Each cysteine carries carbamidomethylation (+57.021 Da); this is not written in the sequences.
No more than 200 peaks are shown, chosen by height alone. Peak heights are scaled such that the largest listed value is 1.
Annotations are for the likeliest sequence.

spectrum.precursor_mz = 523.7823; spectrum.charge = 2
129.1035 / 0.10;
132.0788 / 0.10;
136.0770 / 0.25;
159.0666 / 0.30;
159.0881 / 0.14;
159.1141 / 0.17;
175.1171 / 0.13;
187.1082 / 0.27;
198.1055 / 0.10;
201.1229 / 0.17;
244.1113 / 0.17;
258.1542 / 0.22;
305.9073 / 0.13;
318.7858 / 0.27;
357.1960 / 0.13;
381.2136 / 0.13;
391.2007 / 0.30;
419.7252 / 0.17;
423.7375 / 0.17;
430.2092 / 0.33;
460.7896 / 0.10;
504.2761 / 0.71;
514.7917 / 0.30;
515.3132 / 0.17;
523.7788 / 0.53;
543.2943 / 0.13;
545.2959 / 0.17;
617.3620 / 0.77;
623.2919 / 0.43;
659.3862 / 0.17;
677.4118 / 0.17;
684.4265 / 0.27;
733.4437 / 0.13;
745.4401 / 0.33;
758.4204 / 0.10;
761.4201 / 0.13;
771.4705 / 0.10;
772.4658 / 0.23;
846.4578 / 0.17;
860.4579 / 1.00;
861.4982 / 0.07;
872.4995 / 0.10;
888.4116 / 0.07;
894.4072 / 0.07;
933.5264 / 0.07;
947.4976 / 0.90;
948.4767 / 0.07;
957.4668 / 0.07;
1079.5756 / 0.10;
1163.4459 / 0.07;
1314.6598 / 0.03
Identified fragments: a2+ (159.1141), y1+ (175.1171), b2+ (187.1082), LS internal (201.1229), b4+ (430.2092), y4+ (504.2761), b5+ (543.2943), y5+ (617.3620), y7+ (860.4579), y8+ (947.4976)
Peptide: VSGWLLSER
Confidence: almost certain, 98%
Mods: none
Elemental formula: C47H75N13O14
Matched intensity: 40%
Backbone bonds with an ion: 5 of 8
Precursor neutral mass: 1045.550 Da
Residues the ladder does not order: G3-W4, L6-E8

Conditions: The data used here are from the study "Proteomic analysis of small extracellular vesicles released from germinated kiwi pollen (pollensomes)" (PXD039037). This sample is of Actinidia chinensis origin. Conditions of this sample: material: extracellular vesicles from pollen; treatment: germinated pollen; medium: germination medium (10% sucrose, boric acid, calcium nitrate). The sample was digested using trypsin. Note that the instrument was TripleTOF 6600.